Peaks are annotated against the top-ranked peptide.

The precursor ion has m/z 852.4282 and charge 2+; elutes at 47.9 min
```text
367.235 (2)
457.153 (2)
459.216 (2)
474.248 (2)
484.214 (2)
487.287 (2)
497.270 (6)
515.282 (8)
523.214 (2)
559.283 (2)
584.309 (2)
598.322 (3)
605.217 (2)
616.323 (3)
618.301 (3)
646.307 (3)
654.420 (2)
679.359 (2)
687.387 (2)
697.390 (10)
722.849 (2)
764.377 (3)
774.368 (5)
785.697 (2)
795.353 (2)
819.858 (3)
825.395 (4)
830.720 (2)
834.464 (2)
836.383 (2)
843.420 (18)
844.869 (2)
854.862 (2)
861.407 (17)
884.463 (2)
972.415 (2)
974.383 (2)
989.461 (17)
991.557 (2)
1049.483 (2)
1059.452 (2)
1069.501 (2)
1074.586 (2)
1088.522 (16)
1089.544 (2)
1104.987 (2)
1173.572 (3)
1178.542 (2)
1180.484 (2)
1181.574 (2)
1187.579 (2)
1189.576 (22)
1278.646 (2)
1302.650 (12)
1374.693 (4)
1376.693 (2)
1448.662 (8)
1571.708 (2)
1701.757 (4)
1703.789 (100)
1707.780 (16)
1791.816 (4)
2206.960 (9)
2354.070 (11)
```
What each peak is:
y5: 646.307
y6: 774.368
y7: 861.407
y8: 989.461
y9: 1088.522
y10: 1189.576
y11: 1302.650
b6: 515.282
b7: 616.323
b12: 1187.579
y8-NH3: 972.415
y14-H2O++: 764.377
b6-H2O: 497.270
b7-H2O: 598.322
b8-H2O: 697.390
a6: 487.287
precursor-H2O++: 843.420
Putative peptide: TGTAALTVQSQEDNLR, 99%
Modifications: none | Mass error: -4.0 ppm | Protein: Leukotriene A-4 hydrolase (LTA4H, P09960) | Residues: 36-51 | Organism: Homo sapiens | Neutral mass: 1702.842 Da | Order not shown by the fragments: T1-A5, D13-R16

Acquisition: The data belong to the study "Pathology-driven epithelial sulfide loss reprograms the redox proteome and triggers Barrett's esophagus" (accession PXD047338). This sample is of Homo sapiens origin. Conditions of this sample: material: esophageal biopsy. The proteins were cleaved with trypsin. The instrument was timsTOF Pro 2.